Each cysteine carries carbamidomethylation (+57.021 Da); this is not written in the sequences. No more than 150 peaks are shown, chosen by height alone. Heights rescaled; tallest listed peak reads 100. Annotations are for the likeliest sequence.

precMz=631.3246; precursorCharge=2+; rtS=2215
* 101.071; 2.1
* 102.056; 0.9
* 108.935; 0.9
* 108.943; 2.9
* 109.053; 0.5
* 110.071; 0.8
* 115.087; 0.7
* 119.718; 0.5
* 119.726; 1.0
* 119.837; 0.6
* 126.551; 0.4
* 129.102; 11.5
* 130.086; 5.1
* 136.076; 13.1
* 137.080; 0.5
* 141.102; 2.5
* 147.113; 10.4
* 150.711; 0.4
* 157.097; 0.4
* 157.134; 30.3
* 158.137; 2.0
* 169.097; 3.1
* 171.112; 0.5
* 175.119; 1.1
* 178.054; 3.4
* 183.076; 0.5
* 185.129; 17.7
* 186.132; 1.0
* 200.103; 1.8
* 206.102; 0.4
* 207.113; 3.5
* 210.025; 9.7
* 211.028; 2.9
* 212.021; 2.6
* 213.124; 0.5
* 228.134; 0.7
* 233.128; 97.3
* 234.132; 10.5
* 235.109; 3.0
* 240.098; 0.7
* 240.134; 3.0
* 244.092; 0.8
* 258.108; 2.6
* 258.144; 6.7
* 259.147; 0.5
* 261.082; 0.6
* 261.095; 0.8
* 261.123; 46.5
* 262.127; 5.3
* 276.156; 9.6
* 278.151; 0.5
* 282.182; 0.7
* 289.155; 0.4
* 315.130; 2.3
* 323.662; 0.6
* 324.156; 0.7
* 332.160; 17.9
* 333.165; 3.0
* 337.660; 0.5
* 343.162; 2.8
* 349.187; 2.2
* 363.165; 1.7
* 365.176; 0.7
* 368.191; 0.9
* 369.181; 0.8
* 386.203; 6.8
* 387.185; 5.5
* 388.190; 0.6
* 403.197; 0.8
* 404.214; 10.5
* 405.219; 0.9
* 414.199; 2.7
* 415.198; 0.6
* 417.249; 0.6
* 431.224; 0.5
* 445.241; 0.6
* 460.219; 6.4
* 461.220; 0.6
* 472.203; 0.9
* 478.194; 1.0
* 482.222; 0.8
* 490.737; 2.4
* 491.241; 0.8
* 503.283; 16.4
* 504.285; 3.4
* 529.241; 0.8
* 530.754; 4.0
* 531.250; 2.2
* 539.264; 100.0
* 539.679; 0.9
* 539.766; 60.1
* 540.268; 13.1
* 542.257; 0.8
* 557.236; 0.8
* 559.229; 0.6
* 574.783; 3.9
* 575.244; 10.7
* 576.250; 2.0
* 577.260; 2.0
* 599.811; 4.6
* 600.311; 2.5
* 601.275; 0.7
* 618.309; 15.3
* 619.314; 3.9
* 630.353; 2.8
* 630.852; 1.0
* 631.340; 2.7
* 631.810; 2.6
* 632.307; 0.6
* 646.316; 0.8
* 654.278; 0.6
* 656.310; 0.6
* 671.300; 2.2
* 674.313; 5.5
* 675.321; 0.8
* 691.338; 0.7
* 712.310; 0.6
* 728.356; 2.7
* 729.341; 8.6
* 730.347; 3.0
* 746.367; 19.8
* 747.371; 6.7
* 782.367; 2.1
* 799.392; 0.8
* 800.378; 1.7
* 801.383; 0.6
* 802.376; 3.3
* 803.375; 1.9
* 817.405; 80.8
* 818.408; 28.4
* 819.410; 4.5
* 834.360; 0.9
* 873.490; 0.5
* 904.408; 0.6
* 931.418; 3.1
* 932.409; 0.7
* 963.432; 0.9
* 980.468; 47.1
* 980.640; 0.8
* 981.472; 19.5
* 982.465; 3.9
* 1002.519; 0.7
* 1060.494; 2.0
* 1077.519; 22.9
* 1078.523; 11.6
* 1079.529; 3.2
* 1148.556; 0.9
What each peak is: 147.11 is y1 +K, 276.16 is y2 +E, 404.21 is y3 +Q, 503.28 is y4 +V, 618.31 is y5 +D, 746.37 is y6 +Q, 817.41 is y7 +A, 980.47 is y8 +Y, 490.74 is y8^2+, 1077.52 is y9 +P, 539.26 is y9^2+, 1148.56 is y10 +A, 574.78 is y10^2+, 185.13 is b2 +LA, 282.18 is b3 +P, 445.24 is b4 +Y, 129.10 is y1-H2O, 130.09 is y1-NH3, 258.14 is y2-H2O, 386.20 is y3-H2O, 387.19 is y3-NH3, 728.36 is y6-H2O, 729.34 is y6-NH3, 365.18 is y6-NH3^2+, 799.39 is y7-H2O, 800.38 is y7-NH3, 482.22 is y8-NH3^2+, 1060.49 is y9-NH3, 530.75 is y9-NH3^2+, 157.13 is a2, 417.25 is a4, 141.10 is int AP-CO, 169.10 is int AP, 200.10 is int AQ, 207.11 is int YA-CO, 228.13 is int VQ, 233.13 is int PY-CO, 235.11 is int YA, 240.10 is int QE-H2O, 244.09 is int QD, 258.11 is int QE, 261.12 is int PY, 315.13 is int AQD, 332.16 is int APY, 343.16 is int QDV, 363.17 is int YAQ, 403.20 is int APYA, 414.20 is int AQDV, 460.22 is int PYAQ, 472.20 is int DVQE, 478.19 is int YAQD, 575.24 is int PYAQD, 674.31 is int PYAQDV, 101.07 is Imm-Q, 102.06 is Imm-E, 136.08 is Imm-Y, 137.08 is Imm-Y 13C, 158.14 is a2 13C, 186.13 is b2 13C, 234.13 is int PY-CO 13C, 259.15 is y2-H2O 13C, 262.13 is int PY 13C, 333.17 is int APY 13C, 388.19 is y3-NH3 13C, 405.22 is y3 13C, 415.20 is int AQDV 13C, 461.22 is int PYAQ 13C, 491.24 is y8^2+ 13C, 504.29 is y4 13C, 539.77 is y9^2+ 13C, 540.27 is y9^2+ 13C2, 576.25 is int PYAQD 13C, 619.31 is y5 13C, 675.32 is int PYAQDV 13C, 730.35 is y6-NH3 13C, 747.37 is y6 13C, 801.38 is y7-NH3 13C, 818.41 is y7 13C, 819.41 is y7 13C2, 981.47 is y8 13C, 1078.52 is y9 13C, 1079.53 is y9 13C2
Possible identities:
  LAPYAQDVQEK	99%
Molecular formula: C56H88N14O19
Precursor error: -0.3 ppm
Intensity explained: 90%
Backbone bonds with an ion: 10 of 10
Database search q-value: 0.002
Taxon: Felis catus
Stretches of unproven order: none

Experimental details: The sample under study is from Felis catus. AA amyloid fibrils were extracted post-mortem from the kidney of a domestic short hair cat that died of renal failure in a shelter with high AA amyloidosis prevalence. The fibril extract was analysed by cryo-EM for structure and by LC-MS/MS to identify the fibril protein (serum amyloid A). There is a single proteomics run and no comparison groups. Conditions of this sample: strain: domestic short hair; material: kidney; health: AA amyloidosis with renal failure; setting: animal shelter. Proteins were digested with trypsin. How were the spectra acquired? On Q Exactive, using HCD.